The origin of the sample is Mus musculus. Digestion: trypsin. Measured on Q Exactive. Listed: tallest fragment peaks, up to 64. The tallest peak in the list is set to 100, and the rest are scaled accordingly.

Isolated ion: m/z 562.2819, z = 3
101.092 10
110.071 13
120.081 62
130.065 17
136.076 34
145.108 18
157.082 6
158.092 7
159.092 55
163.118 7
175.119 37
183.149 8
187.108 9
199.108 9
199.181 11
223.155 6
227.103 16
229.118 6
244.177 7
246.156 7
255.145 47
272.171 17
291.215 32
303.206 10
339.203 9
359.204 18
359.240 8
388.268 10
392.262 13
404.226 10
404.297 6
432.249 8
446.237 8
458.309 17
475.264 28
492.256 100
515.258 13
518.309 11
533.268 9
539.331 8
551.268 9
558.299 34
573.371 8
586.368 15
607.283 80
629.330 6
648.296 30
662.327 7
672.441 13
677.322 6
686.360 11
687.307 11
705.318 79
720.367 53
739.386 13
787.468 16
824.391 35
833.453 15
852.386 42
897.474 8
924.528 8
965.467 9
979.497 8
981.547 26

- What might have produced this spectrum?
  (+144.10)-VDSSN(+0.98)GFLIDGYPR (99%)

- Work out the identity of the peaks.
  Imm-F 120.08; Imm-Y 136.08; whole tag 145.11; y1-NH3 158.09; y1 175.12; int. ID 229.12; b1 244.18; y2-NH3 255.15; y2 272.17; b2 359.20; b3 446.24; y4 492.26; b4-H2O 515.26; b4 533.27; y5 607.28; b5 648.30; a6 677.32; b6-H2O 687.31; b6 705.32; y6 720.37; a7 824.39; y7 833.45; b7 852.39; b8 965.47

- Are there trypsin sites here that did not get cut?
  No.